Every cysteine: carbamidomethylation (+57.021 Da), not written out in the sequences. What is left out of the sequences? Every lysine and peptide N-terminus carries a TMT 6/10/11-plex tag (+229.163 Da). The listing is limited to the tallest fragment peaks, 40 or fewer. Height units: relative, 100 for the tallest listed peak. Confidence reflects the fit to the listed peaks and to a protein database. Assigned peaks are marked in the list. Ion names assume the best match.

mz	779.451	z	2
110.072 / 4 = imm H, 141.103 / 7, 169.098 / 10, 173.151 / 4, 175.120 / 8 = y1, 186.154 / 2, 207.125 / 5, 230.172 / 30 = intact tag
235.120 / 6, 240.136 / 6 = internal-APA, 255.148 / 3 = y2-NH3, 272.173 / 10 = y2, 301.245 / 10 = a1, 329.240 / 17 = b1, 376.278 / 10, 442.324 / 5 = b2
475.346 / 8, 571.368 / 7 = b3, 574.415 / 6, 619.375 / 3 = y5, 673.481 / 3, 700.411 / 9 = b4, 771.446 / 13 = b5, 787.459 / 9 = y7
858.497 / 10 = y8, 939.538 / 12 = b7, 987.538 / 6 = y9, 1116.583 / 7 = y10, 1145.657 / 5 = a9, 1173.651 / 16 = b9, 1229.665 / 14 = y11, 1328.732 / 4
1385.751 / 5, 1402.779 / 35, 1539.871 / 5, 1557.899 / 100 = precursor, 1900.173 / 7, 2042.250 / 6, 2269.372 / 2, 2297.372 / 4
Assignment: VIEEAPAPHIPR
Confidence: 0.50
Also possible: VLEEAPAPHIPR - 0.50
Observed mass: 1556.887 Da

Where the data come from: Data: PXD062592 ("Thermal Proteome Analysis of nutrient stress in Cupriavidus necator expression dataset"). The biological material was derived from Cupriavidus necator H16. Sample conditions: strain: H16; material: cells. The peptides come from proteins digested with trypsin. Source instrument: Q Exactive. Processing: isotope clusters collapsed and converted to charge 1; other peaks left as measured.